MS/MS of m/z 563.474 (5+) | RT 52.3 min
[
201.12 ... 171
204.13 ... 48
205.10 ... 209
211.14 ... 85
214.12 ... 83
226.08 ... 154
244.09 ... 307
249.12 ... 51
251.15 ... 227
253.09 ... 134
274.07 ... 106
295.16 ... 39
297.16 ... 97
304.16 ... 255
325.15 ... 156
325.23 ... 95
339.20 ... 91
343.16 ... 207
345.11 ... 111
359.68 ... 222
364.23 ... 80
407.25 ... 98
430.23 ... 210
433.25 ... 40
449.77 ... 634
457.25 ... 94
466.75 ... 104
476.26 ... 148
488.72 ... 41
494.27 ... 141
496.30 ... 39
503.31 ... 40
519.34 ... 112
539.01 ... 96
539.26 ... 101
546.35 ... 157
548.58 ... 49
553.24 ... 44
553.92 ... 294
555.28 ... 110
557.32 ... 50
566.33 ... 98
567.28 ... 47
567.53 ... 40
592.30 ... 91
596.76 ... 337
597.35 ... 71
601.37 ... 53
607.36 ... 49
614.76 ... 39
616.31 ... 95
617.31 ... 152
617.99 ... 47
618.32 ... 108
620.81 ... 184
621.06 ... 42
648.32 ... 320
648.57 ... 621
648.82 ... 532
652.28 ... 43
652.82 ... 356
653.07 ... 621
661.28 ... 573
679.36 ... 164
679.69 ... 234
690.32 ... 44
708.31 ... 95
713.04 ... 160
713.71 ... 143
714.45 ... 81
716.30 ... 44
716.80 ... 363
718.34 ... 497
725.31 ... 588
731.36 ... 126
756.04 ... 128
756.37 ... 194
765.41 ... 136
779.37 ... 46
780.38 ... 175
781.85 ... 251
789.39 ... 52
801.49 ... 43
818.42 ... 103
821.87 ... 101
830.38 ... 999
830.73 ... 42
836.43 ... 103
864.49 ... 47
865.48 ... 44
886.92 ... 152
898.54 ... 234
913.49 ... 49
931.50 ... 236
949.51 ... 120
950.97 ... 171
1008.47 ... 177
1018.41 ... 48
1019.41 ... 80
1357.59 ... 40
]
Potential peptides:
  GFENVIHDKLPLQESEEEEREER with an M+1 precursor (more likely than not, 80%)
  GFEN(+0.98)VIHDKLPLQESEEEEREER (less likely, 5%)
The 1 Da shift has two readings: isotope or deamidation.
Taxon: Homo sapiens
Precursor neutral mass: 2812.334 Da (M+1 peak)
Peak identities, assuming the first:
y2	304.16
y4(2+)	295.16
y5	718.34
y5(2+)	359.68
y7(2+)	488.72
y8(2+)	553.24
y9(2+)	596.76
y10(2+)	661.28
y11(2+)	725.31
y12(2+)	781.85
y13(2+)	830.38
y13(3+)	553.92
y14(2+)	886.92
y15(2+)	950.97
y16(2+)	1008.47
y18(3+)	756.04
b2	205.10
y10-H2O(2+)	652.28
y11-H2O(2+)	716.30
y11-NH3(2+)	716.80
y13-NH3(2+)	821.87
b7-NH3	780.38
b11-NH3(2+)	617.31
ENV-H2O internal	325.15
PLQ internal	339.20
ENV internal	343.16
IHDK internal	494.27
y18(3+)+i	756.37

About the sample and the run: The sample under study is from Homo sapiens. Experimental condition: strain: U2OS; treatment: hydroxyurea; time: 24 h; extract: His10-SUMO-2 conjugate purification (denaturing). The proteins were cleaved with trypsin. Tandem mass spectra were obtained by HCD.